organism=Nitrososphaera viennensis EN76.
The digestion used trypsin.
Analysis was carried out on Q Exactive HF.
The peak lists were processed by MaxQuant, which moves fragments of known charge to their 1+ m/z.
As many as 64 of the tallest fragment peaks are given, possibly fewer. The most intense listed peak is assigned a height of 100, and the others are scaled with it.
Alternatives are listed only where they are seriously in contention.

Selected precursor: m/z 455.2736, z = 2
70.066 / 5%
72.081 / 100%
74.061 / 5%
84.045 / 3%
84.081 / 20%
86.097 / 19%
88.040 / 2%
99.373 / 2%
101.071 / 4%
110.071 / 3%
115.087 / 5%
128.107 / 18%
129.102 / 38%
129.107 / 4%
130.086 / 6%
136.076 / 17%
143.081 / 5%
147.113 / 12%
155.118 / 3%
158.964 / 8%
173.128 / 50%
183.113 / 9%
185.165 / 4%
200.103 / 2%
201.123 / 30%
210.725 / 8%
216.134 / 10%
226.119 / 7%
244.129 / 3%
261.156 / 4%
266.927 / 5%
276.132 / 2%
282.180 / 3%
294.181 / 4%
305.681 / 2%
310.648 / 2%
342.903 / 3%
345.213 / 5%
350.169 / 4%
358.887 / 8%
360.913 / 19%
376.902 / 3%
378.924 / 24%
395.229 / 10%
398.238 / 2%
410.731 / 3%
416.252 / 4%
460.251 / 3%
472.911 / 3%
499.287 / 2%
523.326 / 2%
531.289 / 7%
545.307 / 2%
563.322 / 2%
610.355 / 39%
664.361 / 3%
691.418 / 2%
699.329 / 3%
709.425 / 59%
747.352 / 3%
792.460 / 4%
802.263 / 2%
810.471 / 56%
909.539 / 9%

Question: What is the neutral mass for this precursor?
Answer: The calculation (m/z − 1.00728) × 2 returns 908.533 Da.

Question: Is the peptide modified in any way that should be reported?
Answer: No modifications to list.

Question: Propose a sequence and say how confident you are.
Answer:
1. VTVSKTFK [confident, 99%]

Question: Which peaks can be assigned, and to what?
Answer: 147.113 y1; 294.181 y2; 395.229 y3; 523.326 y4; 610.355 y5; 305.681 y5 2+; 709.425 y6; 810.471 y7; 201.123 b2; 129.102 y1-H2O; 130.086 y1-NH3; 691.418 y6-H2O; 792.460 y7-H2O; 183.113 b2-H2O; 282.180 b3-H2O; 173.128 a2; 909.539 prec; 216.134 int. SK; 416.252 int. TVSK; 72.081 V immonium; 74.061 T immonium; 84.081 K-NH3 immonium

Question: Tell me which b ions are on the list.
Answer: b2.